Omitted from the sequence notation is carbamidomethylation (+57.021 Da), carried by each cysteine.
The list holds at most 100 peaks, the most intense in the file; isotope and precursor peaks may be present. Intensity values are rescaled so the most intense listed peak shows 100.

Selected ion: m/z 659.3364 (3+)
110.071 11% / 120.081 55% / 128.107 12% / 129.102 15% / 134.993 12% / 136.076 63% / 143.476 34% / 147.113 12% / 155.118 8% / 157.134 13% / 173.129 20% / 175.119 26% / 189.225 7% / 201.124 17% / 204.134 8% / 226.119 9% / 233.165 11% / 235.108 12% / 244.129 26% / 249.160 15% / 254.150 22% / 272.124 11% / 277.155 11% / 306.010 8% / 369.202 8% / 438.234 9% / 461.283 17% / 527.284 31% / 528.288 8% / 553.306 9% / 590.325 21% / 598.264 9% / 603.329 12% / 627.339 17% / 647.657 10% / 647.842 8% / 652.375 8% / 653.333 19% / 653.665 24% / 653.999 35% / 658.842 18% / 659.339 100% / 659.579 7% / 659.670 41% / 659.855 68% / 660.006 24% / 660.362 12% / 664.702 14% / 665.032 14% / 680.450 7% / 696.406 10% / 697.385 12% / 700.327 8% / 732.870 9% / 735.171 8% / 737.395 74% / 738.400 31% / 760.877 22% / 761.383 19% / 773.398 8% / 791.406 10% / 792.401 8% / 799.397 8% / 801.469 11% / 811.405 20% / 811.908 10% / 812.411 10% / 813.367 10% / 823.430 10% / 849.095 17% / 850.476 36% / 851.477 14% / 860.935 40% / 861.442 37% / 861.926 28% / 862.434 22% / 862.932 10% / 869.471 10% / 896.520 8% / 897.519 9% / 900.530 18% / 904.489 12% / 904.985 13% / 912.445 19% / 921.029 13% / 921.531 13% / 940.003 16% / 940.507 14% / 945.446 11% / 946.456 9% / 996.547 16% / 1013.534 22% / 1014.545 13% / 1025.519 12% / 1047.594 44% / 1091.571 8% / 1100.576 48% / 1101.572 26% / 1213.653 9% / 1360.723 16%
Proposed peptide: (+26)-INTTCFISYIFETGKR, 75%; or none of these, 25%
Assigned peaks: 659.339: prec 3+, 737.395: y6, 136.076: Imm-Y, 120.081: Imm-F, 1100.576: y9, 659.670: prec 3+ M+1, 850.476: y7, 653.999: prec-H2O 3+ M+2, 738.400: y6 M+1, 861.926: y14 2+, 175.119: y1, 1101.572: y9 M+1, 660.006: prec 3+ M+2, 653.665: prec-H2O 3+ M+1, 254.150: b2, 862.434: y14 2+ M+1, 1013.534: y8, 760.877: y12 2+, 590.325: y5, 811.405: y13 2+, 761.383: y12 2+ M+1, 653.333: prec-H2O 3+, 461.283: y4, 1360.723: y11, 851.477: y7 M+1, 1014.545: y8 M+1, 945.446: b8-H2O, 811.908: y13 2+ M+1, 862.932: y14 2+ M+2, 812.411: y13 2+ M+2, 1213.653: y10, 946.456: b8-H2O M+1, 438.234: b4-H2O, 598.264: b5-H2O, 369.202: y6 2+

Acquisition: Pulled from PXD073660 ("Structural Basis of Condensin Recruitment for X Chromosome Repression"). The sample material stems from Caenorhabditis elegans. The protein sample was treated with trypsin for digestion. Instrument used: Orbitrap Ascend.